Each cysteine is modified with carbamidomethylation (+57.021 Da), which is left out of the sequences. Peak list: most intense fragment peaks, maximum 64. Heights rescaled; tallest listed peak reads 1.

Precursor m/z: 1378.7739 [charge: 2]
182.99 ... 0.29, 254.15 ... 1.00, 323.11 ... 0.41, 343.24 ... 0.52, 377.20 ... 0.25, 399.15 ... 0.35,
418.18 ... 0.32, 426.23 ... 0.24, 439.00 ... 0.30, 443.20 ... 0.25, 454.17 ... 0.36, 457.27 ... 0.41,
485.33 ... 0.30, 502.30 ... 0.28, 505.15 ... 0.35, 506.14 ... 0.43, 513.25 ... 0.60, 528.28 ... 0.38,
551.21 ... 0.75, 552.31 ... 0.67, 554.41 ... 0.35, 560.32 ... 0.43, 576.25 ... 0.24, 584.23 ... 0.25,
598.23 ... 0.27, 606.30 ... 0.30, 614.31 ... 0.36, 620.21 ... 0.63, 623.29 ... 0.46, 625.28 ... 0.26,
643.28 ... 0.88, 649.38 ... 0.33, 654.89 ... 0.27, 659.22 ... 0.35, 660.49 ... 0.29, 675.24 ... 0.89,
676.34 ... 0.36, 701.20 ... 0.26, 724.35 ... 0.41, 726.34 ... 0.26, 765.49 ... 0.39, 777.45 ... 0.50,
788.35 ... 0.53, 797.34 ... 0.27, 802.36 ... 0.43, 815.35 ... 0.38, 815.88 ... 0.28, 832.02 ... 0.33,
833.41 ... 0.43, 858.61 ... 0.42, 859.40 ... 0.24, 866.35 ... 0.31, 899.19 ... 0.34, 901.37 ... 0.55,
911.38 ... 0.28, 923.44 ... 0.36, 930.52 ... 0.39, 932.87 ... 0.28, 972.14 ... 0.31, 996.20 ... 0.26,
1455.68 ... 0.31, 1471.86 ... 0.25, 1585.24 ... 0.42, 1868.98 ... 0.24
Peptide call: LSAIPEYDAVIIGSGIGGLVTATQLVAK
ID confidence: possible
Lower-ranked matches: none close
Precursor neutral mass: 2755.533 Da
Ions assigned:
| m/z | ion |
|---|---|
| 182.99 | b2-H2O+ |
| 254.15 | b3-H2O+ |
| 659.22 | y6+ |
| 899.19 | y19++ |
| 930.52 | y9+ |
| 1471.86 | y16+ |

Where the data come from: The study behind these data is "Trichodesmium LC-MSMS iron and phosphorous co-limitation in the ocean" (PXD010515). Origin (species): Trichodesmium erythraeum IMS101. Sample details: strain: IMS101. The digesting enzyme was trypsin. The data come from Orbitrap Fusion. Low-resolution MS/MS; allow 0.5 m/z on fragment masses.